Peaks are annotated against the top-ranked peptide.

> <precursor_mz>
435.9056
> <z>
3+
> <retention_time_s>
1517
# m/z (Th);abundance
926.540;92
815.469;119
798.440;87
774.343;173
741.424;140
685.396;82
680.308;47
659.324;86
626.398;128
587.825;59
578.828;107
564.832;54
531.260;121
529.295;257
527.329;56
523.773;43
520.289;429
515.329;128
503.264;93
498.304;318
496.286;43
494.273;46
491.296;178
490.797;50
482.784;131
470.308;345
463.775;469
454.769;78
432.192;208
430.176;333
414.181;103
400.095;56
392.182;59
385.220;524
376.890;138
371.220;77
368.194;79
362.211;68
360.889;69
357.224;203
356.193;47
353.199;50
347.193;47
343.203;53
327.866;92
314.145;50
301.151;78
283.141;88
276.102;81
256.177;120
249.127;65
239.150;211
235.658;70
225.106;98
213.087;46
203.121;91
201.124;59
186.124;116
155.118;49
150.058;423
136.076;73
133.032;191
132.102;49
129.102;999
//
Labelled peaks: y1 at 150.058, int. GK at 186.124, b2-NH3 at 239.150, y2 at 249.127, b2 at 256.177, int. KDG at 301.151, a3 at 357.224, b6-H2O²⁺ at 362.211, b3-NH3 at 368.194, b6²⁺ at 371.220, b3 at 385.220, int. DGKM at 432.192, b8-H2O²⁺ at 454.769, b8²⁺ at 463.775, a4 at 470.308, b4 at 498.304, b9-H2O²⁺ at 520.289, int. REIK at 527.329, b9²⁺ at 529.295, b10²⁺ at 578.828, b5 at 626.398, y6 at 680.308, b6 at 741.424, b7 at 798.440, b8 at 926.540
Call: VREIKDGKMVM, probability 0.99
Formula: C55H100N16O16S2
Theoretical neutral mass: 1304.6945 Da
Mass error: +0.4 ppm
Cleavages seen: 9 of 10
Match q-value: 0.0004
Protein: Fatty acid-binding protein, brain (FABP7, O15540)
Specificity: one end was not made by the enzyme

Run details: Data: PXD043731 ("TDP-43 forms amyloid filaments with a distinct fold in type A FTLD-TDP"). Biological source: Homo sapiens. Protein cleavage by chymotrypsin. Recorded with HCD fragmentation (instrument: Orbitrap Eclipse).